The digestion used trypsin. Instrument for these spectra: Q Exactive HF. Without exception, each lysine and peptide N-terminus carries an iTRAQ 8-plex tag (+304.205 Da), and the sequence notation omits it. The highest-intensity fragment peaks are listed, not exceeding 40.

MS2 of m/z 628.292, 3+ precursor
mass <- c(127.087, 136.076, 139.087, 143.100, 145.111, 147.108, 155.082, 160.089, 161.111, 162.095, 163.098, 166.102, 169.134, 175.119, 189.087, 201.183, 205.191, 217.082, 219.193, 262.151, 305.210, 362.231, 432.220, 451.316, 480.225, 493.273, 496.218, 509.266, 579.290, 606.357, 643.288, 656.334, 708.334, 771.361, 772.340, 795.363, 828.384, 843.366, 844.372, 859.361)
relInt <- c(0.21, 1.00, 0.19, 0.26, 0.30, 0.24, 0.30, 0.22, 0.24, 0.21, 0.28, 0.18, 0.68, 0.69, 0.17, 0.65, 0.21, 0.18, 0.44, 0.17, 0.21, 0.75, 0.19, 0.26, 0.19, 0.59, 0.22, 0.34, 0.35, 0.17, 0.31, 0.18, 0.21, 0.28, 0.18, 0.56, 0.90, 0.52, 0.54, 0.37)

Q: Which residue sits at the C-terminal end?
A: Arginine, R.

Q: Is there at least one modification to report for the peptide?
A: Yes (oxidation on M12).

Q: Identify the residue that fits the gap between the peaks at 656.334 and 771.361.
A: For a gap of 115.027, the match is aspartate (D), with residue mass 115.027.

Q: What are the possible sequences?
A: {"GMYDGPVSEFSM(ox)SR": "99%"}

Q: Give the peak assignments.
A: y1 (175.119); y2 (262.151); y4 (496.218); y5 (643.288); y7 (859.361); b1 (362.231); b2 (493.273); b3 (656.334); b4 (771.361); b5 (828.384); y4-CH4SO (432.220); y5-CH4SO (579.290); y6-CH4SO (708.334); y7-CH4SO (795.363); Y immonium (136.076); whole tag (305.210)

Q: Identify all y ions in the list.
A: y1, y2, y4, y5 and y7.

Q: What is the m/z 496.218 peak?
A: The peak at m/z 496.218 is the ion y4, which here means the last 4 residues (SMSR), charge 1+.